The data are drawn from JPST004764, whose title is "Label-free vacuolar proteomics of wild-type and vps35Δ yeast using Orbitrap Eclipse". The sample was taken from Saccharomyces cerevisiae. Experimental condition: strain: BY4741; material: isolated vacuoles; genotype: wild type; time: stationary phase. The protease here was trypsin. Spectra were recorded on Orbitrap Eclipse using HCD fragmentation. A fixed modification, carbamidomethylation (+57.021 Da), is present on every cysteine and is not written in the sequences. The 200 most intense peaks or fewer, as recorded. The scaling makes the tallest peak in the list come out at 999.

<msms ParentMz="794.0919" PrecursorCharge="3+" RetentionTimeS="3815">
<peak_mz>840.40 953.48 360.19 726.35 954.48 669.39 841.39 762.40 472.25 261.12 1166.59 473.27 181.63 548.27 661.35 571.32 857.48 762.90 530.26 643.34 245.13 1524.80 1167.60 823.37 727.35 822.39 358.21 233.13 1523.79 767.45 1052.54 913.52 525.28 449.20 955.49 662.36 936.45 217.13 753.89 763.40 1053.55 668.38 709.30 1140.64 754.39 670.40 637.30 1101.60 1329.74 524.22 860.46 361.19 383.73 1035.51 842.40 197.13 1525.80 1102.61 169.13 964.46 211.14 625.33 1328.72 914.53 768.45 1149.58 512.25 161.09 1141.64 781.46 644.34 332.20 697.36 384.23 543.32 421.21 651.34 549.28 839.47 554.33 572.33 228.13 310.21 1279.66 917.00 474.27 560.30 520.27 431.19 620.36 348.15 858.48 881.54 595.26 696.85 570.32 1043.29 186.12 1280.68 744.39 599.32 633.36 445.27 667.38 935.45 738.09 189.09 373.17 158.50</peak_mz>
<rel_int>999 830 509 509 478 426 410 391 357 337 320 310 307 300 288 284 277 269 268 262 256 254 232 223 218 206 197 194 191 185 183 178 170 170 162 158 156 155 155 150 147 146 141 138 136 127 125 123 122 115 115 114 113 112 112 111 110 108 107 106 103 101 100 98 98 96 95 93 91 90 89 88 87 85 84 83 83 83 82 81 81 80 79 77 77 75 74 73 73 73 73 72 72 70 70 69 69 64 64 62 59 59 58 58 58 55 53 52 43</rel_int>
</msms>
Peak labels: 525.28 -> y6 | 726.35 -> y9 +GGS | 840.40 -> y10 +N | 953.48 -> y11 +L | 1052.54 -> y12 +V | 1166.59 -> y13 +N | 1279.66 -> y14 +L | 1523.79 -> y16 +PF | 762.40 -> y16 2+ | 860.46 -> y18 2+ +PV | 917.00 -> y19 2+ +L | 189.09 -> b2 +TS | 449.20 -> b4 +PY | 548.27 -> b5 +V | 661.35 -> b6 +L | 857.48 -> b8 +PV | 1101.60 -> b10 +PF | 1328.72 -> b12 +LN | 822.39 -> y10-H2O | 823.37 -> y10-NH3 | 936.45 -> y11-NH3 | 1035.51 -> y12-NH3 | 1149.58 -> y13-NH3 | 753.89 -> y16-NH3 2+ | 431.19 -> b4-H2O | 530.26 -> b5-H2O | 643.34 -> b6-H2O | 839.47 -> b8-H2O | 161.09 -> a2 | 421.21 -> a4 | 520.27 -> a5 | 169.13 -> int. PV-CO | 197.13 -> int. PV | 211.14 -> int. LP | 217.13 -> int. PF-CO | 228.13 -> int. LN | 233.13 -> int. PY-CO | 245.13 -> int. PF | 261.12 -> int. PY | 310.21 -> int. VLP | 348.15 -> int. SPY | 358.21 -> int. PFL | 360.19 -> int. PYV | 472.25 -> int. PFLN | 473.27 -> int. PYVL | 474.27 -> int. FLNV | 554.33 -> int. PVPFL | 570.32 -> int. PYVLP | 571.32 -> int. PFLNV | 668.38 -> int. PVPFLN | 669.39 -> int. PYVLPV | 361.19 -> int. PYV isotope | 572.33 -> int. PFLNV isotope | 644.34 -> b6-H2O isotope | 662.36 -> b6 isotope | 670.40 -> int. PYVLPV isotope | 727.35 -> y9 isotope | 754.39 -> y16-NH3 2+ isotope | 762.90 -> y16 2+ isotope | 763.40 -> y16 2+ 2nd isotope | 841.39 -> y10 isotope | 842.40 -> y10 2nd isotope | 858.48 -> b8 isotope | 954.48 -> y11 isotope | 955.49 -> y11 2nd isotope | 1053.55 -> y12 isotope | 1102.61 -> b10 isotope | 1167.60 -> y13 isotope | 1524.80 -> y16 isotope | 1525.80 -> y16 2nd isotope
Call: TSPYVLPVPFLNVLNGGSHAGGAL
Reliability: very high
Monoisotopic mass: 2379.2587 Da
Precursor error: -2.0 ppm
Matched intensity: 80%
Measured neutral mass: 2379.254 Da
Specificity: one end was not made by the enzyme
Residues whose order the peaks leave open: T1-S2, P3-Y4, P7-V8, P9-F10, G16-S18, H19-L24